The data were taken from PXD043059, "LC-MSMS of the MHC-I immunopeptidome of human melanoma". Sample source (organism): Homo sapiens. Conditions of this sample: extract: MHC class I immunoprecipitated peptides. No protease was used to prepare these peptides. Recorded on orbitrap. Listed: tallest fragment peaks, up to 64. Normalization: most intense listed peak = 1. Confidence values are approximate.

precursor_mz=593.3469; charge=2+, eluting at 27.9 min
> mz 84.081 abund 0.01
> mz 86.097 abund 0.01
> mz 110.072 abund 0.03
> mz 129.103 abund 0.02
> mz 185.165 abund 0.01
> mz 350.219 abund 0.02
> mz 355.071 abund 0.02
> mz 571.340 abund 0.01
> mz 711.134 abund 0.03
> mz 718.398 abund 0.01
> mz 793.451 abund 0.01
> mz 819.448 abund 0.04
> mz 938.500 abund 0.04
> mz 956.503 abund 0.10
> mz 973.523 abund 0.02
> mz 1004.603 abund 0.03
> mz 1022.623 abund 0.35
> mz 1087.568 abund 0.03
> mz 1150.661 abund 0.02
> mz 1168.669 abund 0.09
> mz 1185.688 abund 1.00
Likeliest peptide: VLHTLRQRY 90%
Molecular formula: C53H88N18O13 | Mass error: +1.2 ppm | Cleavages seen: 3 of 8 | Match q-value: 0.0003 | From protein: Unconventional myosin-XVIIIa (MYO18A, Q92614) | Location: 421-429 | Organism: Homo sapiens | Order taken from the database: V1-L2, T4-R8
Matched peaks:
> mz 84.081 abund 0.01 = none
> mz 86.097 abund 0.01 = L/I immonium
> mz 110.072 abund 0.03 = H immonium
> mz 129.103 abund 0.02 = none
> mz 185.165 abund 0.01 = a2
> mz 350.219 abund 0.02 = b3
> mz 355.071 abund 0.02 = none
> mz 571.340 abund 0.01 = none
> mz 711.134 abund 0.03 = none
> mz 718.398 abund 0.01 = y5-NH3
> mz 793.451 abund 0.01 = none
> mz 819.448 abund 0.04 = y6-NH3
> mz 938.500 abund 0.04 = none
> mz 956.503 abund 0.10 = y7-NH3
> mz 973.523 abund 0.02 = y7
> mz 1004.603 abund 0.03 = b8
> mz 1022.623 abund 0.35 = none
> mz 1087.568 abund 0.03 = none
> mz 1150.661 abund 0.02 = none
> mz 1168.669 abund 0.09 = none
> mz 1185.688 abund 1.00 = parent